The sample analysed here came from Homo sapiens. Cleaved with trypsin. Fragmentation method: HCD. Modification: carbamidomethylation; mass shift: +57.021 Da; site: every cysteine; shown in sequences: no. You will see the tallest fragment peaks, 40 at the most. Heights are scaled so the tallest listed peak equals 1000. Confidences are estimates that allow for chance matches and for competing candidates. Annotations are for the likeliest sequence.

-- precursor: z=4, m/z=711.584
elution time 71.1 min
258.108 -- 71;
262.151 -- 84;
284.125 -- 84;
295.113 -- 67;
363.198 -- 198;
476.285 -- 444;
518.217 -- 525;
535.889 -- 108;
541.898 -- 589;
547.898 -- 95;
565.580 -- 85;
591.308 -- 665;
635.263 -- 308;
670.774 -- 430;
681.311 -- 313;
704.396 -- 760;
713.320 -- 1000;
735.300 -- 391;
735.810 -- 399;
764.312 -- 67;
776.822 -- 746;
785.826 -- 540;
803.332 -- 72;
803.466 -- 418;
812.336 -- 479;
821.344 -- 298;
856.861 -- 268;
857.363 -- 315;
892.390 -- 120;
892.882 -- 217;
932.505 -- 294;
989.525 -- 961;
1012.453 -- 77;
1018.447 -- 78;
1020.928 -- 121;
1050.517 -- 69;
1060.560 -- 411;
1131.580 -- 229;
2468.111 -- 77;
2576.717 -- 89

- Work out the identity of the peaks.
  y2 +SR (262.151) | y3 +T (363.198) | y4 +L (476.285) | y5 +D (591.308) | y6 +L (704.396) | y7 +V (803.466) | y8 +E (932.505) | y9 +G (989.525) | y10 +A (1060.560) | b11++ (635.263) | b12++ +A (670.774) | b13++ +E (735.300) | b14++ +T (785.826) | b15++ +A (821.344) | b15+++ (547.898) | b16++ +A (856.861) | b17++ +A (892.390) | b20++ +AGE (1020.928) | b14-H2O++ (776.822) | b15-H2O++ (812.336) | int(AGE) (258.108) | b16++ M+1 (857.363)

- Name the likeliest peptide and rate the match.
  HM(ox)LTHTDSQSDAETAAAAGEVLDLTSR
Confidence: 0.99
Alternative assignments: none in contention

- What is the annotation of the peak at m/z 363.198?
  Assignment for m/z 363.198: y3, i.e. the last 3 residues (TSR), charge 1+.